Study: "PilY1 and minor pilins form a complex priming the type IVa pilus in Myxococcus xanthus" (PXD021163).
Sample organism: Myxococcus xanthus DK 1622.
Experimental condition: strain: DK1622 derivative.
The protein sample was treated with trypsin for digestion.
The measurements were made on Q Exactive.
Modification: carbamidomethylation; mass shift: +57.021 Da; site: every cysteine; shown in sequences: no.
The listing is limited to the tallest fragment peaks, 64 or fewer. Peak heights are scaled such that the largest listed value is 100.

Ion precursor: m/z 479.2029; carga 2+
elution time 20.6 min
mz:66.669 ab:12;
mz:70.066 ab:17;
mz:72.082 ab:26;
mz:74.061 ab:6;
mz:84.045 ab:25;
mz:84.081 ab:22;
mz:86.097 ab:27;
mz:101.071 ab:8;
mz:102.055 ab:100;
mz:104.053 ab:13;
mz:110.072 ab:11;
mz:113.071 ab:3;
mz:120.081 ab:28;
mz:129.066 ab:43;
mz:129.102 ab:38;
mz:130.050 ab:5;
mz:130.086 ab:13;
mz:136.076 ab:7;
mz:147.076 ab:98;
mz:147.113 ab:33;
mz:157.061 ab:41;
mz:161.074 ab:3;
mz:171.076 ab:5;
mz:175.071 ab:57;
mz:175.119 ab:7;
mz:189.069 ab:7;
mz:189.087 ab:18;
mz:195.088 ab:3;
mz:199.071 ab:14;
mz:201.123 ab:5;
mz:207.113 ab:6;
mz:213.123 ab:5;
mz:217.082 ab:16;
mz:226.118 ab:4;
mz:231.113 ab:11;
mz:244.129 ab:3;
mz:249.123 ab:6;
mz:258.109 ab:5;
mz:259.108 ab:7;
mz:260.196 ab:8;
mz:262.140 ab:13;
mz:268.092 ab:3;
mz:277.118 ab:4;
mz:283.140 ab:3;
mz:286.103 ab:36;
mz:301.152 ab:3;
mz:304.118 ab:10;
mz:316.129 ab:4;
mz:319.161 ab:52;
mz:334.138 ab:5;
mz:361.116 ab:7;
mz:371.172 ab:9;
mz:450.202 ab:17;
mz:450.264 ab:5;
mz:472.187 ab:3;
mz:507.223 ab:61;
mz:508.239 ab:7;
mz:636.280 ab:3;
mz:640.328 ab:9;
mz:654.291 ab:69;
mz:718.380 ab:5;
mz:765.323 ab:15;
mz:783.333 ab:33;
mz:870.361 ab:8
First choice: SSEFGMGDK
ID confidence: confident
Mods: none; Calculated monoisotopic mass: 956.3909 Da; Explained intensity: 77%; Organism: Myxococcus xanthus; Measured neutral mass: 956.391 Da; Order not shown by the fragments: none
Assigned peaks:
84.05  imm. E-H2O
84.08  imm. K-NH3
102.06  imm. E
104.05  imm. M
120.08  imm. F
129.10  y1-H2O
130.09  y1-NH3
147.08  a2
147.11  y1
157.06  b2-H2O
161.07  int(GM-CO)
175.07  b2
189.07  int(GM)
189.09  int(SE-CO)
199.07  int(SE-H2O)
217.08  int(SE)
244.13  y2-H2O
249.12  int(EF-CO)
259.11  int(EF-H2O)
262.14  y2
277.12  int(EF)
286.10  b3-H2O
301.15  y3-H2O
304.12  b3
316.13  int(EFG-H2O)
319.16  y3
334.14  int(EFG)
361.12  int(GMGD)
450.20  y4
507.22  y5
636.28  y6-H2O
654.29  y6
765.32  y7-H2O
783.33  y7
870.36  y8